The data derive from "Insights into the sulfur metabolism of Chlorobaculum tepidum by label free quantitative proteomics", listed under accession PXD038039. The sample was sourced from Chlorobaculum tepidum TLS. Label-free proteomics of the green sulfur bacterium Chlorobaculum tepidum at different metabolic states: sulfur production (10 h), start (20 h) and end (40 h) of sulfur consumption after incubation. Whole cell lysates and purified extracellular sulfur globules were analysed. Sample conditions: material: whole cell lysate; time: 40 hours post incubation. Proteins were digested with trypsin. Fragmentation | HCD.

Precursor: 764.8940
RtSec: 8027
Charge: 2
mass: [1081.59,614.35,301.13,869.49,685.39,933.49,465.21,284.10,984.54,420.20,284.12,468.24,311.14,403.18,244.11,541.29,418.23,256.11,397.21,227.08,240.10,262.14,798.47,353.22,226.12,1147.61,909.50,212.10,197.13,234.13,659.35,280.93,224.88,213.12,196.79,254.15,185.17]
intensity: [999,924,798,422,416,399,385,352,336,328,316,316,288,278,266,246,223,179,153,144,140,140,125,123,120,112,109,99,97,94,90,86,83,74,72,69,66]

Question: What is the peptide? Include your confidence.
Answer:
* WGGFPGEIAPVGVDK [almost certain, 99%]

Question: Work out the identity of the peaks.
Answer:
  1081.59 y11
  614.35 y6
  301.13 b3
  685.39 y7
  984.54 y10
  284.12 int. PGE
  468.24 int. PGEIA
  244.11 b2
  541.29 y11 2+
  418.23 y4
  397.21 int. PGEI
  262.14 y2
  798.47 y8
  353.22 int. PVGV
  909.50 y9-H2O
  197.13 int. PV
  254.15 int. PVG

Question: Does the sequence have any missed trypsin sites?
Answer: No site was missed.